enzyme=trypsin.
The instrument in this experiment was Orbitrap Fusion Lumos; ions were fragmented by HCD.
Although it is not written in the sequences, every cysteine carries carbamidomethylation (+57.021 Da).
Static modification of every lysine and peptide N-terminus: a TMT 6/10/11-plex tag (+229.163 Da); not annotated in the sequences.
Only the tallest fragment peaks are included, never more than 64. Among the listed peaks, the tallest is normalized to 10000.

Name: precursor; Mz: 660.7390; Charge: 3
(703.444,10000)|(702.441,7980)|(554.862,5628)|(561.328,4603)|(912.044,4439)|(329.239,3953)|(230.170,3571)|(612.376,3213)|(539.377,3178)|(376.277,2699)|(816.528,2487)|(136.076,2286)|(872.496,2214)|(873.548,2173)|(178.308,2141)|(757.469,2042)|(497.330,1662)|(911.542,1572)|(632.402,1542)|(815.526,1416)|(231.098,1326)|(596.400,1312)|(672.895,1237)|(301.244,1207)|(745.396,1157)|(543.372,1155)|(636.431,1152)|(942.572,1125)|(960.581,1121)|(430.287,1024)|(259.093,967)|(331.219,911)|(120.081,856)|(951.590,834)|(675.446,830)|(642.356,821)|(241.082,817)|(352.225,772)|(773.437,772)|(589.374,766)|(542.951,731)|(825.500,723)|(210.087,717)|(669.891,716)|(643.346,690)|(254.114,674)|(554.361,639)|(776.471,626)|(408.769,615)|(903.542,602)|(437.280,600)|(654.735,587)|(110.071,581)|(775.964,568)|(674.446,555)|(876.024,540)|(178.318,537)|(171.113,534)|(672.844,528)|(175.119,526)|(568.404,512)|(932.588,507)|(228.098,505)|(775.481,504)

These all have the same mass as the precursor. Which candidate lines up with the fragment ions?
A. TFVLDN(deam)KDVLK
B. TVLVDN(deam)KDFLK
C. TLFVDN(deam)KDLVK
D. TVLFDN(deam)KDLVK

B (TVLVDN(deam)KDFLK). Counting the matched b and y ions gives 6 for A, 13 for B, 5 for C and 8 for D.

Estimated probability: 0.99
Matched peaks: 376.277 = y1, 636.431 = y3, 554.862 = y5++, 612.376 = y6++, 669.891 = y7++, 775.964 = y9++, 825.500 = y10++, 331.219 = b1, 430.287 = b2, 543.372 = b3, 757.469 = b5, 872.496 = b6, 672.895 = b8++, 654.735 = parent-H2O+++, 120.081 = immonium F, 230.170 = cleaved tag, 776.471 = y9++ isotope